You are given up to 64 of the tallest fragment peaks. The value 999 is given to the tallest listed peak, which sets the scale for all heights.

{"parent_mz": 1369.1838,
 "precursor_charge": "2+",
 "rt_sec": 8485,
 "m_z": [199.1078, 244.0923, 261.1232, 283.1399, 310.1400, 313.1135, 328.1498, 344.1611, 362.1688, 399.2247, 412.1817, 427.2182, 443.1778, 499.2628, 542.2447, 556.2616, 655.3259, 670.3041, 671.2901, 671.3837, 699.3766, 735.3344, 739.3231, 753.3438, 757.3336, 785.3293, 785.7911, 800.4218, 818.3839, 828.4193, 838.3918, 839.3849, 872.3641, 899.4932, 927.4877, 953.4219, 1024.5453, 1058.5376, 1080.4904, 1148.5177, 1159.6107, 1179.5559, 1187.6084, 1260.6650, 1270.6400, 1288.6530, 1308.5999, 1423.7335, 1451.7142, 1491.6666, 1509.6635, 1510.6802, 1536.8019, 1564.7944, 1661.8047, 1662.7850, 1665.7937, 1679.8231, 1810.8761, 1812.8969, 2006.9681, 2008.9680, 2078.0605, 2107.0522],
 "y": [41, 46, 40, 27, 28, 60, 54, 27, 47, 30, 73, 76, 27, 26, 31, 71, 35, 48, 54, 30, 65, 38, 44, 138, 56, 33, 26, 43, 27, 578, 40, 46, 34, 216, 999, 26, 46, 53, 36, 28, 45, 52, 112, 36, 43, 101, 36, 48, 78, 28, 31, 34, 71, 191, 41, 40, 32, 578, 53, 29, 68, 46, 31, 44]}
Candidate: VRNESLEVPYTYLDPTEVENSVAI
P(correct): 90%
Alternative assignments: none found
PTMs: none
Molecular formula: C121H189N29O43
Precursor error: +1.3 ppm
Bond coverage: 11 of 23
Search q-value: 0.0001
Taxon: Sparus aurata
Stretches of unproven order: V1-E4, S5-L6, P15-E17, V18-I24
Identified fragments: internal PT (199.11), internal NE (244.09), internal PY (261.12), internal PTE-18 (310.14), internal PTE (328.15), internal PYT-18 (344.16), internal PYT (362.17), internal LDPT (427.22), internal DPTE (443.18), b4 (499.26), internal PTEVE (556.26), internal PTEVEN (670.30), a6 (671.38), b6 (699.38), internal PYTYLD (753.34), a7 (800.42), b7 (828.42), a8 (899.49), b8 (927.49), b9 (1024.55), y10 (1058.54), a10 (1159.61), b10 (1187.61), a11 (1260.67), b11-18 (1270.64), b11 (1288.65), b12 (1451.71), a13 (1536.80), b13 (1564.79), b14-18 (1661.80), b14-17 (1662.79), b14 (1679.82), y16 (1810.88), b17 (2006.97)

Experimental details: The biological material was derived from Sparus aurata. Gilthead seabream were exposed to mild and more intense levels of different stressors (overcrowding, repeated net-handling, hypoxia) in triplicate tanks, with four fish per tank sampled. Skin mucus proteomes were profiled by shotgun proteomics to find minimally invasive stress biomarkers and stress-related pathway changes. Sample details: material: skin mucus; treatment: hypoxia. Digest: trypsin. Which instrument? Q Exactive.